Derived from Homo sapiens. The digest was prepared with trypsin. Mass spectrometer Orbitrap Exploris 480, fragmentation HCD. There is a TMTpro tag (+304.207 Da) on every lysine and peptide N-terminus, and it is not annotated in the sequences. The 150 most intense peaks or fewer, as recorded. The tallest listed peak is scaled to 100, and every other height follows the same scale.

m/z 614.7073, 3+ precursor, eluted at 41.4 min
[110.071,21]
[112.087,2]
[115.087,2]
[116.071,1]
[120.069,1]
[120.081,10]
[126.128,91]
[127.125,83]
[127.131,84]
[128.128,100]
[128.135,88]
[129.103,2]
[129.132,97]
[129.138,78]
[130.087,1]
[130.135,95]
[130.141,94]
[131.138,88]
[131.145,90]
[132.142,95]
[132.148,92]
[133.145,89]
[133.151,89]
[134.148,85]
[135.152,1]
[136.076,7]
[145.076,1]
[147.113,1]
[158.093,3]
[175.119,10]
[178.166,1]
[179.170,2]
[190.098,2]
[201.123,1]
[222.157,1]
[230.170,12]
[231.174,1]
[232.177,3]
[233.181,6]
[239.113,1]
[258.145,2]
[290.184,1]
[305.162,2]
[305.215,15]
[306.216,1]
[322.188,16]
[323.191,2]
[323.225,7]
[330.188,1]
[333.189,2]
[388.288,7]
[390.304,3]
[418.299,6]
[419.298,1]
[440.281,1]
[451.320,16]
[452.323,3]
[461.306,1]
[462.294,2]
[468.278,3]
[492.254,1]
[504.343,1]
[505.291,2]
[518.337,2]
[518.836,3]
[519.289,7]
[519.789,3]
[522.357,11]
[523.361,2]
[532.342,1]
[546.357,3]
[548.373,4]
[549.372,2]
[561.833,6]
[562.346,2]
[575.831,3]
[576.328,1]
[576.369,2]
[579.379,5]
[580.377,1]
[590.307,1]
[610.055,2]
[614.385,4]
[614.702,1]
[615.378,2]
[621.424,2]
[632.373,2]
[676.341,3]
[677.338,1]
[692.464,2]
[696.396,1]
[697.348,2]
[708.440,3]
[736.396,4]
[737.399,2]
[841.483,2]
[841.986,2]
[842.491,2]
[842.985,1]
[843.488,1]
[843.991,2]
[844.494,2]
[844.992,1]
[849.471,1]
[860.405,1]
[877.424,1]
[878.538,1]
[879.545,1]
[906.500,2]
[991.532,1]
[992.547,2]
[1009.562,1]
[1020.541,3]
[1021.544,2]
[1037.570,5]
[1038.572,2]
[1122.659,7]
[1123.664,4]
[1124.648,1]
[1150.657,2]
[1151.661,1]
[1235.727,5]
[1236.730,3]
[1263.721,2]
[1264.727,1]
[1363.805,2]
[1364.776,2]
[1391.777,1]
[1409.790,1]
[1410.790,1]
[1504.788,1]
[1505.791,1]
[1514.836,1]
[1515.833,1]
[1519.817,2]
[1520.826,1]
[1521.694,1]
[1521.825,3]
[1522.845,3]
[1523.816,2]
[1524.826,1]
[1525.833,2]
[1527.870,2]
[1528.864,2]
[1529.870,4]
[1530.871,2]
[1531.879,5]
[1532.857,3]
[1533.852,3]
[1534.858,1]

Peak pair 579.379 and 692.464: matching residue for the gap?
Subtraction gives 113.085, which matches the residue mass of leucine or isoleucine (L/I) (113.084).

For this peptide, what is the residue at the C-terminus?
K, lysine.

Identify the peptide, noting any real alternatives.
1. YRELGNIIQK [99%]

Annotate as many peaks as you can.
112.087 immonium R-NH3, 126.128 reporter ion, 127.125 reporter ion, 127.131 reporter ion, 128.128 reporter ion, 128.135 reporter ion, 129.132 reporter ion, 129.138 reporter ion, 130.135 reporter ion, 130.141 reporter ion, 131.138 reporter ion, 131.145 reporter ion, 132.142 reporter ion, 132.148 reporter ion, 133.145 reporter ion, 133.151 reporter ion, 134.148 reporter ion, 135.152 reporter ion, 136.076 immonium Y, 305.215 intact tag, 306.216 intact tag iso1, 440.281 a1, 451.320 y1, 452.323 y1 iso1, 468.278 b1, 519.289 b6^2, 519.789 b6^2 iso1, 575.831 b7^2, 576.328 b7^2 iso1, 579.379 y2, 580.377 y2 iso1, 632.373 b8^2, 692.464 y3, 696.396 b9^2, 736.396 b3-NH3, 737.399 b3-NH3 iso1, 849.471 b4-NH3, 906.500 b5-NH3, 1020.541 b6-NH3, 1021.544 b6-NH3 iso1, 1037.570 b6, 1038.572 b6 iso1, 1122.659 a7, 1123.664 a7 iso1, 1150.657 b7, 1151.661 b7 iso1

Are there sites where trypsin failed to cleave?
No cut occurred after R2, so the count is 1.

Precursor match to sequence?
The calculated m/z equals 614.7079; accordingly, the error equals -1.1 ppm.